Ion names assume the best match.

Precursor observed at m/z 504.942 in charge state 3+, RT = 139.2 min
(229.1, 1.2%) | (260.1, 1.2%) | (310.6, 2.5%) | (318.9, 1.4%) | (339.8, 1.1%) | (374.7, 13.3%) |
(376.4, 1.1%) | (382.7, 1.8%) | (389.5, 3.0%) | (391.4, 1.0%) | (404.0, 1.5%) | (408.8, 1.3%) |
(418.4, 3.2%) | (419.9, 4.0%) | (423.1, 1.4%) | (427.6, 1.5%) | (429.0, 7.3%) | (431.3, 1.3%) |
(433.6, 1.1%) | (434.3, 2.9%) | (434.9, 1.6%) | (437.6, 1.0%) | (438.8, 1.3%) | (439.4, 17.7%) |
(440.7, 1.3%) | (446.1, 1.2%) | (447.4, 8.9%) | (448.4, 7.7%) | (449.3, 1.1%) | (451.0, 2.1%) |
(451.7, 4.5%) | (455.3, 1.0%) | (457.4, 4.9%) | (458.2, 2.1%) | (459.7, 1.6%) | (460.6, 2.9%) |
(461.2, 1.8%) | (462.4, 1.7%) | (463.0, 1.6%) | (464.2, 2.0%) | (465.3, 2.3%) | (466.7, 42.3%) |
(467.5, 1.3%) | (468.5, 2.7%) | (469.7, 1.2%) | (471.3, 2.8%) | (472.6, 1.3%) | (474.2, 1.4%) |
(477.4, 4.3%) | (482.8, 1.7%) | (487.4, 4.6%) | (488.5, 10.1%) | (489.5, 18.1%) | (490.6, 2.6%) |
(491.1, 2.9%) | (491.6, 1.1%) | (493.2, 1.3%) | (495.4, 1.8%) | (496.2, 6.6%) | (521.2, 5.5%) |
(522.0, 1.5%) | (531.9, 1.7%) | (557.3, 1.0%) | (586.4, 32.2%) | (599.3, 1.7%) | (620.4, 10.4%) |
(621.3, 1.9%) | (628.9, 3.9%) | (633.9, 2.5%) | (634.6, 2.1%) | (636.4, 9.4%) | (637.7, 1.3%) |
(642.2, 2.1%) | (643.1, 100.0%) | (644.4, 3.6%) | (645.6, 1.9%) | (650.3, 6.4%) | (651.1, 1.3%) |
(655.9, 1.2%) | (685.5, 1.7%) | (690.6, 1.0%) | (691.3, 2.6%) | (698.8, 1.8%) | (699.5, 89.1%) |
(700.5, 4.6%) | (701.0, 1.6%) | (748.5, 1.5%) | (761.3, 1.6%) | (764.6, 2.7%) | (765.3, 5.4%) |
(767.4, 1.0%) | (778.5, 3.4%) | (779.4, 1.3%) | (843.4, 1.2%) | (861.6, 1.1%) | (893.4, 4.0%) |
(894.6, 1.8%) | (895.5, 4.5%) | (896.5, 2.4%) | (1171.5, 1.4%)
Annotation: 620.4 -> y5 | 418.4 -> b1 | 489.5 -> b2 | 636.4 -> b3 | 764.6 -> b4 | 893.4 -> b5 | 447.4 -> b5++ | 586.4 -> b7++ | 643.1 -> b8++ | 699.5 -> b9++ | 471.3 -> b2-H2O | 633.9 -> b8-H2O++ | 490.6 -> b2 iso1 | 621.3 -> y5 iso1 | 894.6 -> b5 iso1
Likeliest peptide: [+304.2071]-LAM[+15.9949]QEFMILP
Confidence: 75%
Also possible: [+304.2071]-LAMQEFM[+15.9949]ILP, 15%
Same sequence; the site is what is uncertain.

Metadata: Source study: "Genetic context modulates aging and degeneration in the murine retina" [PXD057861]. The analysed material came from Mus musculus. Sample conditions: material: retina; mixed conditions: nine mouse strains at 4, 12 and 18 months, both sexes, plus pooled carrier channel. The proteins had been digested by trypsin. Acquisition: CID on Orbitrap Eclipse. The fragment scans are low resolution (about ±0.5 m/z).